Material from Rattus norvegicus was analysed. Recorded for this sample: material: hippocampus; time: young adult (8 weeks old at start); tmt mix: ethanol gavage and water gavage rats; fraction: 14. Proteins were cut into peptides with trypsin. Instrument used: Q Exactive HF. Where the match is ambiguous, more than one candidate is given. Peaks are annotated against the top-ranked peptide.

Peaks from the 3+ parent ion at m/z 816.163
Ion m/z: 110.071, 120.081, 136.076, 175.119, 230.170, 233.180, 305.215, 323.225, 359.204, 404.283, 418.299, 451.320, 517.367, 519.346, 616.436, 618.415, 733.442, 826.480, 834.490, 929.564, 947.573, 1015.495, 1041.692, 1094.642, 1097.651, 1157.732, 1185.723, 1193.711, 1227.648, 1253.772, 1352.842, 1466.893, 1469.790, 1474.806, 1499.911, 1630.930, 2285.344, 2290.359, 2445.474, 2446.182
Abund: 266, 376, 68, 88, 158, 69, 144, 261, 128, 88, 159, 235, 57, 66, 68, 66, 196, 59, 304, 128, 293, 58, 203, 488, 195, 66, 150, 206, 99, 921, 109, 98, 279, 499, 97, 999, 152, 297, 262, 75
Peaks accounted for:
451.320  y1 +K[TMTpro]
1041.692  y4 +TGK[TMTpro]
1253.772  y6 +PN[Deamidated]
1352.842  y7 +V
1499.911  y8 +F
418.299  b1 +[TMTpro]-L
519.346  b2 +T
618.415  b3 +V
733.442  b4 +D
834.490  b5 +T
947.573  b6 +I
1094.642  b7 +F
1193.711  b8 +V
929.564  b6-H2O
120.081  immonium F
305.215  cleaved tag
Sequence: [TMTpro]-LTVDTIFVPN[Deamidated]TGK[TMTpro]K[TMTpro]
Confidence in the match: near certain
Chemical formula: C94[13C]21H191N19[15N]6O31
Calculated mass: 2445.4664 Da
Cleavages seen: 10 of 13
Organism: Rattus norvegicus